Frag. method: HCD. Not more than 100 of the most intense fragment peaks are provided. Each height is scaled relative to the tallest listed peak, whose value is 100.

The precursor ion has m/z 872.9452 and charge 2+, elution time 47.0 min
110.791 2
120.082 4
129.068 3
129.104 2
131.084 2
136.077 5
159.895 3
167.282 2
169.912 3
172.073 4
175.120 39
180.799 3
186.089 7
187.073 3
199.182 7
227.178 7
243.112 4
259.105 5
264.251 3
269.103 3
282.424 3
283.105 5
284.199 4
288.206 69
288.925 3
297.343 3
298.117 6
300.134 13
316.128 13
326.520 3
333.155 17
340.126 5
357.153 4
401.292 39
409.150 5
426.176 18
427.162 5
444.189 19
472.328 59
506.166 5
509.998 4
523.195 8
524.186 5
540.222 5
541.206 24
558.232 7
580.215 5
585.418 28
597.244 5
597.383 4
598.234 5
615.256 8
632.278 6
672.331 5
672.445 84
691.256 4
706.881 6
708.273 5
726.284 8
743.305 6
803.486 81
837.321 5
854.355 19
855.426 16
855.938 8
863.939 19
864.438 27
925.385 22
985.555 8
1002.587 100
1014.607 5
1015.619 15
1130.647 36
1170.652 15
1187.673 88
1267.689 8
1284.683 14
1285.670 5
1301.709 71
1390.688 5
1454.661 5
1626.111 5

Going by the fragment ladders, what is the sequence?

Since the precursor at m/z 872.9452 has charge 2+, its neutral mass is 1743.876 Da.

We read the y series from the C-terminus, starting from water plus a proton (19.018):
y1 175.120: +156.102 = R
y2 288.206: +113.086 = L/I
y3 401.292: +113.086 = L/I
y4 472.328: +71.036 = A
y5 585.418: +113.090 = L/I
y6 672.445: +87.027 = S
y7 803.486: +131.041 = M
y9 1002.587: +199.101 = tentatively A + Q, order unknown
y10 1130.647: +128.060 = Q
y11 1187.673: +57.026 = G
y12 1301.709: +114.036 = N
How far from the last y ion to MH+? 443.17 = unidentified residues

With a proton (1.007) as the starting point, the b ladder from the N-terminus reads:
b 259.105: +258.098 = a mass that would fit E + E
b 316.128: +57.023 = G
b 444.189: +128.061 = Q
b 558.232: +114.043 = N
b 615.256: +57.024 = G
b 743.305: +128.049 = Q

Putting the steps together: [258.098 Da]GQNGQ[199.101 Da]MSLALLR. This is not a full sequence. L is written for L/I.

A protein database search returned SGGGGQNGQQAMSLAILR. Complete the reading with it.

- SGGG: calculated 258.096, observed 258.098
- QA: calculated 199.096, observed 199.101
The whole peptide comes to 1743.869 Da, against 1743.876 measured.

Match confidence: 0.99
Interpreted peaks:
172.073: int(NG)
175.120: y1
186.089: int(GQ)
199.182: int(IL-CO)
227.178: int(IL)
243.112: int(QN)
259.105: b4
288.206: y2
298.117: b5-H2O
300.134: int(GQN)
316.128: b5
357.153: int(GGQN)
401.292: y3
426.176: b6-H2O
427.162: b6-NH3
444.189: b6
472.328: y4
540.222: b7-H2O
541.206: b7-NH3
558.232: b7
585.418: y5
597.244: b8-H2O
598.234: b8-NH3
615.256: b8
672.445: y6
706.881: y13-NH3 2+
726.284: b9-NH3
743.305: b9
803.486: y7
854.355: b10-NH3
863.939: precursor-H2O 2+
864.438: precursor-NH3 2+
925.385: b11-NH3
985.555: y9-NH3
1002.587: y9
1130.647: y10
1170.652: y11-NH3
1187.673: y11
1284.683: y12-NH3
1301.709: y12